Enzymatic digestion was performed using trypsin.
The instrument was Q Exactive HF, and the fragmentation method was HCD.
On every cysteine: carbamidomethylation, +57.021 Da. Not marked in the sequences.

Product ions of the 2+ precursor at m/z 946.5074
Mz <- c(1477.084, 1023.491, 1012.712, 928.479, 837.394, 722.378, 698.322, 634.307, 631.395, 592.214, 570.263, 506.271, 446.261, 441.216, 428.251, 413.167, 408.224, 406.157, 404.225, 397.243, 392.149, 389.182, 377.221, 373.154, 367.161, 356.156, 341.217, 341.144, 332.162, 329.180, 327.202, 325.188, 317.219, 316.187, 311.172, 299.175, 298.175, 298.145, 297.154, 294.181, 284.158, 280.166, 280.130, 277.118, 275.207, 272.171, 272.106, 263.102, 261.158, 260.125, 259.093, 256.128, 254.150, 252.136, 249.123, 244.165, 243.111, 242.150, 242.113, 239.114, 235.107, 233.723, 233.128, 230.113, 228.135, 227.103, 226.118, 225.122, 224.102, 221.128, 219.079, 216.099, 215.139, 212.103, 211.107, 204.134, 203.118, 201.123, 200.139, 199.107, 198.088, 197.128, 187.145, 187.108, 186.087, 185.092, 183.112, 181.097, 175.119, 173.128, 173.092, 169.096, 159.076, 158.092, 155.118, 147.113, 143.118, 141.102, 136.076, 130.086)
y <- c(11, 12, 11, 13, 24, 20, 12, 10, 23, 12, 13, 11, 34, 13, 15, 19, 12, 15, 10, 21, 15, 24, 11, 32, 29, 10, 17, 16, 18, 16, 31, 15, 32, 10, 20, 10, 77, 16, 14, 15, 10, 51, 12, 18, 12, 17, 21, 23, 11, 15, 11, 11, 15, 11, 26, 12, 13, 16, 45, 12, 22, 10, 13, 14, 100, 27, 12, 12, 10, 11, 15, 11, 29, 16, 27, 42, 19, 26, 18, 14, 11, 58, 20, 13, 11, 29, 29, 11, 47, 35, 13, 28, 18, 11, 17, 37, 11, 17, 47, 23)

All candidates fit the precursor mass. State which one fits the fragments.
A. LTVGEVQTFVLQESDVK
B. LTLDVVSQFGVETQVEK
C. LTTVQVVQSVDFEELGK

Select C (LTTVQVVQSVDFEELGK).

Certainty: confident
Interpreted peaks: 130.086 [y1-NH3], 147.113 [y1], 187.108 [y2-NH3], 187.145 [a2], 197.128 [b2-H2O], 204.134 [y2], 215.139 [b2], 298.175 [b3-H2O], 311.172 [TVQ-H2O internal], 316.187 [b3], 317.219 [y3], 327.202 [VQV internal], 329.180 [TVQ internal], 397.243 [b4-H2O], 406.157 [FEE internal], 428.251 [y4-H2O], 446.261 [y4], 722.378 [y6], 837.394 [y7], 1023.491 [y9]